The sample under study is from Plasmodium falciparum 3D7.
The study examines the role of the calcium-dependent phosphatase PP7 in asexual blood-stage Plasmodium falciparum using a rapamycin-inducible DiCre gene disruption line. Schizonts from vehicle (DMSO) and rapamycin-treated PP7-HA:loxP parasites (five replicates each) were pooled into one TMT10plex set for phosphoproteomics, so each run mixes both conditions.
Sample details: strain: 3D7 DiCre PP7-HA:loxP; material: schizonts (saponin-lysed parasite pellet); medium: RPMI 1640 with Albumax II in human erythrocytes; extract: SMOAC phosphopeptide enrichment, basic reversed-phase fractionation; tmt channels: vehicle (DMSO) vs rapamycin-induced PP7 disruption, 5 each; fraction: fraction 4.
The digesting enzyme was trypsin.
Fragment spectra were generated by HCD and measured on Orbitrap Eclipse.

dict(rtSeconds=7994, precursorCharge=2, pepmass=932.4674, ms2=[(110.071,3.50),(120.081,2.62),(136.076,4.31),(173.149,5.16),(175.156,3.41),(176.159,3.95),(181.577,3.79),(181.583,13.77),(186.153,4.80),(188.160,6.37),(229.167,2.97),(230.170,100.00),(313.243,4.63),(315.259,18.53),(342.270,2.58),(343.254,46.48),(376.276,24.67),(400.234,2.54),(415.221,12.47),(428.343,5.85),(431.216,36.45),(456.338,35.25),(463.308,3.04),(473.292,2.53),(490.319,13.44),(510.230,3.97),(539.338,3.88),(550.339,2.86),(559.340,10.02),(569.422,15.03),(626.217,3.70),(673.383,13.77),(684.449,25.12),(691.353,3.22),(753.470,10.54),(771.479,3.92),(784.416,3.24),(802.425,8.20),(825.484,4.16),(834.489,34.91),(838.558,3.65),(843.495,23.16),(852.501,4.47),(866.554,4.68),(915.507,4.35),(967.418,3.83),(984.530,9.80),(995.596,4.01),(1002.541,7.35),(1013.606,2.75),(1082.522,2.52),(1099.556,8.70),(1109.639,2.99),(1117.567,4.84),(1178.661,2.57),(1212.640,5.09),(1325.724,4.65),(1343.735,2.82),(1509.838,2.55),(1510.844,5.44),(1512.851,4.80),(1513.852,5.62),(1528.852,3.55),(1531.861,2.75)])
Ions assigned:
whole tag 230.170
a(1) 315.259
b(1) 343.254
y(1) 376.276
a(2) 428.343
b(2) 456.338
y(2)-NH3 473.292
y(2) 490.319
y(3)-H3PO4 559.340
b(3) 569.422
y(4)-H3PO4 673.383
b(4) 684.449
b(5)-H3PO4 753.470
y(5)-H3PO4 802.425
b(6)-H3PO4 866.554
y(6)-H3PO4 915.507
b(7)-H3PO4 995.596
b(8)-H3PO4 1109.639
Peptide: (tmt)-LLIDS(ph)LENS(ph)NK(tmt) - almost certain
Mods: a TMT 6/10/11-plex tag on the N-terminus, phosphorylation on S5, phosphorylation on S9 and a TMT 6/10/11-plex tag on K11
Calculated monoisotopic mass: 1862.9198 Da
Error: +0.3 ppm
Share of listed intensity explained: 54%
Backbone bonds with an ion: 6 of 10